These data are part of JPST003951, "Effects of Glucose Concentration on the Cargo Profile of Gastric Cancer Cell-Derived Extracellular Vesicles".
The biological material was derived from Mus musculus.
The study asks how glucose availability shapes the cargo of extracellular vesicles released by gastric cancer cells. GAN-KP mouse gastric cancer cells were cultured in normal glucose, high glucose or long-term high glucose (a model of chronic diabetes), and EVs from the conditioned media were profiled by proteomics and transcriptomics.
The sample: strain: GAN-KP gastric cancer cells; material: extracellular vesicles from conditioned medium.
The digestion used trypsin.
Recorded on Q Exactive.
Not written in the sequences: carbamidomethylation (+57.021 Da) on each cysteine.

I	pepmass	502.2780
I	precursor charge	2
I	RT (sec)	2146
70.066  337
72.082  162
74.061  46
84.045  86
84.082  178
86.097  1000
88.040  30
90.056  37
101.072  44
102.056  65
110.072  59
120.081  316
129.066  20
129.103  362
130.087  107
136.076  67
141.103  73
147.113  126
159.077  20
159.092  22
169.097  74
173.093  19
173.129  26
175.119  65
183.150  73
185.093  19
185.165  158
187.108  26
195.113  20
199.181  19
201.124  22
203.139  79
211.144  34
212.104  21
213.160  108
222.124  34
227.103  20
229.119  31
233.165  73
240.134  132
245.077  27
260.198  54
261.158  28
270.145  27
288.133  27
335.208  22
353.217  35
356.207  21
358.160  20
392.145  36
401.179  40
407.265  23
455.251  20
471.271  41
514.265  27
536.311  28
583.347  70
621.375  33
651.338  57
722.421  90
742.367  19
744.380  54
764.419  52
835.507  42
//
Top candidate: [Gln->pyro-Glu]-QKIDEFLK
Confidence in the match: secure, 99%
Calculated monoisotopic mass: 1002.5386 Da | Mass error: +2.8 ppm | Share of listed intensity explained: 59% | Bonds covered: 6 of 7 | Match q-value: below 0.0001 | Neutral mass: 1002.541 Da
Peaks accounted for: {"84.05": "a(1)", "84.08": "imm. K-NH3", "86.10": "imm. L/I", "88.04": "imm. D", "101.07": "imm. Q", "102.06": "imm. E", "120.08": "imm. F", "129.10": "y(1)-H2O", "130.09": "y(1)-NH3", "147.11": "y(1)", "201.12": "internal-ID-CO", "222.12": "b(2)-H2O", "229.12": "internal-ID", "233.17": "internal-FL-CO", "240.13": "b(2)", "245.08": "internal-DE", "260.20": "y(2)", "261.16": "internal-FL", "335.21": "b(3)-H2O", "353.22": "b(3)", "358.16": "internal-IDE", "392.15": "internal-DEF", "407.27": "y(3)", "536.31": "y(4)", "651.34": "y(5)", "764.42": "y(6)"}